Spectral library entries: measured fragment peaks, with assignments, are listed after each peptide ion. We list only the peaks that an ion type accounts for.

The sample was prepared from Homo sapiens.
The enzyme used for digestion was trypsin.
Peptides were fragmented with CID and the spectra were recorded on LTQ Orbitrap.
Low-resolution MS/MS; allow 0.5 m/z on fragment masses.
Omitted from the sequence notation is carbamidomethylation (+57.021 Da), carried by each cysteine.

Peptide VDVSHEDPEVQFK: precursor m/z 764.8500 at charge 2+
276.3	7	y2-H2O
294.3	18	y2
404.4	19	y3-H2O
422.4	20	y3
510.4	17	a5
520.3	16	b5-H2O
521.3	55	y4
538.3	17	b5
564.9	79	y9^2
599.4	12	y10-H2O^2
608.4	50	y10^2
618.4	6	b11^2
639.4	11	a6
649.0	18	y11-H2O^2
650.4	7	y5
658.0	73	y11^2
667.5	26	b6
668.4	7	b6 M+1
706.6	9	y12-H2O^2
715.5	24	y12^2
782.4	94	b7
783.4	7	b7 M+1
845.6	7	y7-NH3
862.5	67	y7
863.6	8	y7 M+1
973.6	17	y8-H2O
990.5	7	b9-H2O
991.6	100	y8
992.6	18	y8 M+1
1008.5	33	b9
1009.5	7	b9 M+1
1079.6	6	a10
1107.6	44	b10
1108.6	6	b10 M+1
1128.5	29	y9
1129.6	7	y9 M+1
1215.7	21	y10
1235.7	38	b11
1236.7	6	b11 M+1
1382.6	18	b12
Conf.: 99%

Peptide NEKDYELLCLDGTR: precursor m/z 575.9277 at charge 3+
276.2	8	y2
333.3	29	y3
361.3	20	y6^2
418.0	23	y7^2
430.3	16	y4-H2O
446.7	13	b7^2
448.3	49	y4
474.4	7	y8^2
503.3	47	b8^2
543.4	12	y5-H2O
583.6	15	b9^2
639.9	27	b10^2
650.4	10	b5
697.7	21	b11^2
721.5	100	y6
722.5	26	y6 M+1
776.3	6	b13^2
779.4	16	b6
780.5	7	b6 M+1
892.5	50	b7
893.6	16	b7 M+1
1005.6	16	b8
1006.6	13	b8 M+1
Conf.: 99%